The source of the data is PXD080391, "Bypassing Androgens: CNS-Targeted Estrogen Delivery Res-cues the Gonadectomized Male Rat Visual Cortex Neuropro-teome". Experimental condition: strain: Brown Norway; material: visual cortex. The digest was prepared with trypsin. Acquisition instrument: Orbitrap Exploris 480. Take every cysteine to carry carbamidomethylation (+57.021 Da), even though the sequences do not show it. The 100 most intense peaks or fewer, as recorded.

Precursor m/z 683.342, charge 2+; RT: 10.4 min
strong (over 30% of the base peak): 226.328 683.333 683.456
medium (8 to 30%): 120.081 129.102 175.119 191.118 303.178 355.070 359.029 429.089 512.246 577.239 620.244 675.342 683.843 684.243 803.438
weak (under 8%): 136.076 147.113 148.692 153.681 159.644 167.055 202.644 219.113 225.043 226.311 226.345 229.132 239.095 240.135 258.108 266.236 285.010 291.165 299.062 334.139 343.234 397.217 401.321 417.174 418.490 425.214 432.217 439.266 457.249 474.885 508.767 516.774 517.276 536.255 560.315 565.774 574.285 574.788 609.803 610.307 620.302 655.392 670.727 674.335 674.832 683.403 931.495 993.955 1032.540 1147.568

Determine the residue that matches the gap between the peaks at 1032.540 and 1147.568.
The residue mass of aspartate (D) is 115.027, which matches the gap of 115.028.

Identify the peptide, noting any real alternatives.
{"FADTQKDKEQR": "99%"}

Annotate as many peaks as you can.
175.119 y1, 303.178 y2, 432.217 y3, 560.315 y4, 675.342 y5, 803.438 y6, 931.495 y7, 1032.540 y8, 516.774 y8^2, 1147.568 y9, 574.285 y9^2, 609.803 y10^2, 219.113 b2, 334.139 b3, 457.249 y7-H2O^2, 565.774 y9-NH3^2, 417.174 b4-H2O, 191.118 a2, 674.335 precursor-H2O^2, 674.832 precursor-NH3^2, 120.081 imm(F), 517.276 y8^2 M+1, 574.788 y9^2 M+1, 610.307 y10^2 M+1

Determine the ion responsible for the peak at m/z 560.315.
At m/z 560.315: y4, corresponding to the last 4 residues (KEQR), charge 1+.

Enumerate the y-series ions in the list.
y1, y2, y3, y4, y5, y6, y7, y8, y9 and y10.

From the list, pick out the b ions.
b2 and b3.

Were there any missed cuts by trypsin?
Yes: after K6 and K8 (2 in all).